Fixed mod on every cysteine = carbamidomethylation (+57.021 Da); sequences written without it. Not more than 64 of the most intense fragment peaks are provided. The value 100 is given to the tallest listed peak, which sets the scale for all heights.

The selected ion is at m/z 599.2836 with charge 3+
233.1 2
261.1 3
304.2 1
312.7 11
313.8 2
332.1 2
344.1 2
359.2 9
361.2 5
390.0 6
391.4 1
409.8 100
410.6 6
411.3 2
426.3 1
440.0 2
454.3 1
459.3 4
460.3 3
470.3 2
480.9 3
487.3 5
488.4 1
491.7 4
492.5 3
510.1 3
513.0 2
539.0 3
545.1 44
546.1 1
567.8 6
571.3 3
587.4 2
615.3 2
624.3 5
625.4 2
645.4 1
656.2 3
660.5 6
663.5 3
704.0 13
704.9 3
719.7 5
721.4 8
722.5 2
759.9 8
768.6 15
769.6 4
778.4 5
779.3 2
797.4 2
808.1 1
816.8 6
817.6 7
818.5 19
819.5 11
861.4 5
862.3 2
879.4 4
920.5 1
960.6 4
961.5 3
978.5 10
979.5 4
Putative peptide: YPESWDTVPPHQPSR [0.99]
Molecular formula: C81H114N22O25; Bonds covered: 10 of 14; Source protein: Uncharacterized protein (Tb07.21H15.390, Q57XS1); Protein positions: 137-151; Organism: Trypanosoma brucei; Precursor neutral mass: 1794.829 Da; Order taken from the database: S4-D6, P13-R15
Peak assignments: 261.1 -> b2+, 312.7 -> y5++, 359.2 -> y3+, 361.2 -> y6++, 409.8 -> y7++, 487.3 -> y4+, 488.4 -> y4+ 13C, 545.1 -> y14+++, 624.3 -> y5+, 625.4 -> y5+ 13C, 704.0 -> y12++, 721.4 -> y6+, 722.5 -> y6+ 13C, 768.6 -> y13++, 778.4 -> b6+, 779.3 -> b6+ 13C, 818.5 -> y7+, 819.5 -> y7+ 13C, 861.4 -> b7-H2O+, 862.3 -> b7-H2O+ 13C, 879.4 -> b7+, 978.5 -> b8+, 979.5 -> b8+ 13C

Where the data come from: The sample under study is from Trypanosoma brucei brucei TREU927. Experimental condition: strain: TREU927; material: affinity-purified mitoribosomal small subunit assembly intermediate. Proteolysis: trypsin. Measurements were performed with LTQ Orbitrap Elite as the instrument. Fragment m/z values are accurate only to about 0.5.